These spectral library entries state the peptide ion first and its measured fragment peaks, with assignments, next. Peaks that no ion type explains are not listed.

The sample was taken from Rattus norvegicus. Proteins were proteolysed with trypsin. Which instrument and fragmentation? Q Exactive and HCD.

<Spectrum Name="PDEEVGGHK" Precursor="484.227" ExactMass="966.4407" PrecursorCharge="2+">
<peak_mz>147.113 185.092 213.087 252.108 266.160 284.172 341.193 342.128 380.205 398.214 471.173 497.283 626.327 737.361 755.365 852.382 870.392</peak_mz>
<ab>100 41 65 6 12 14 8 14 6 29 16 29 17 12 28 14 77</ab>
<ion>"y1" "a2" "b2" "int(GGH)" "y2-H2O" "y2" "y3" "b3" "y4-H2O" "y4" "b4" "y5" "y6" "y7-H2O" "y7" "y8-H2O" "y8"</ion>
</Spectrum>
P(correct): 99%